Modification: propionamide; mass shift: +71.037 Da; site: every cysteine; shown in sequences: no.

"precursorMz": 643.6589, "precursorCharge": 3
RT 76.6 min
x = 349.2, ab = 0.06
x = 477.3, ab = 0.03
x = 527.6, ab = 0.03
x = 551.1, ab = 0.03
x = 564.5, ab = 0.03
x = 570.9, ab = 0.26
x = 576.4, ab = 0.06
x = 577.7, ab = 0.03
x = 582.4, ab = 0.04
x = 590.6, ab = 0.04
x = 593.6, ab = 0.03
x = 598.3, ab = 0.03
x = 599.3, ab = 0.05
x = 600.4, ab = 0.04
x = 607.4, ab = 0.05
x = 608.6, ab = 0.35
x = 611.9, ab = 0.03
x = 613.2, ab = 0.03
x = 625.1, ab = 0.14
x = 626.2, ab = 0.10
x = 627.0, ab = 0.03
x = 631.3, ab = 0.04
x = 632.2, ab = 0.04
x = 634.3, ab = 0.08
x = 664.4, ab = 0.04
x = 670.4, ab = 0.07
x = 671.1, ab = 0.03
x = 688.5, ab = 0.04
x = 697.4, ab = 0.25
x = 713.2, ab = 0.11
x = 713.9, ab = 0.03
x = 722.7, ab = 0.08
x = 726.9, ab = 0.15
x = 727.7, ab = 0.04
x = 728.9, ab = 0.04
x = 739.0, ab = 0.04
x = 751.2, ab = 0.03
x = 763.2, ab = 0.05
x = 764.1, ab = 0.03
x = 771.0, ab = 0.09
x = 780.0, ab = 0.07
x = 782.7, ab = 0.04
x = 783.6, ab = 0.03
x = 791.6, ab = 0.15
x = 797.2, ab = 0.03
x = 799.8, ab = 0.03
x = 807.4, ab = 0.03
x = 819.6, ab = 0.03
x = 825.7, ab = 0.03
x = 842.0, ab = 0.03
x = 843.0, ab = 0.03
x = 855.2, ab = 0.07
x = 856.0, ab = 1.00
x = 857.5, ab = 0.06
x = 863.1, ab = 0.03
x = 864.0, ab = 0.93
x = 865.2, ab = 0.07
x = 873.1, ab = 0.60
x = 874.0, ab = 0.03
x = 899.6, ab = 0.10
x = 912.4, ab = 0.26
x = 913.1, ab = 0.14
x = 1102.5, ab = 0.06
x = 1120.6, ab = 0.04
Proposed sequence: LAWDPEALEKWIEELS, 99%
Mods: none; Molecular formula: C90H133N19O28; Share of listed intensity explained: 53%; Precursor neutral mass: 1927.955 Da
Fragment assignments:
| m/z | ion |
|---|---|
| 477.3 | y(4) |
| 670.4 | b(11)++ |
| 722.7 | y(12)++ |
| 726.9 | b(12)++ |
| 771.0 | y(13)-H2O++ |
| 780.0 | y(13)++ |
| 791.6 | b(13)++ |
| 856.0 | b(14)++ |
| 864.0 | y(14)-H2O++ |
| 873.1 | y(14)++ |
| 899.6 | y(15)-H2O++ |
| 912.4 | b(15)++ |

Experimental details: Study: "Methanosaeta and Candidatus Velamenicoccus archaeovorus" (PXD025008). The sample: run type: fraction series; organism: Methanosaeta and Candidatus Velamenicoccus archaeovorus (enrichment culture); material: cells; medium: methanogenic medium with limonene as carbon source; fraction: gel slice 10. Digestion enzyme: trypsin. The spectra come from LTQ Orbitrap Velos, and fragmentation was by CID. Fragment tolerance: 0.5 m/z.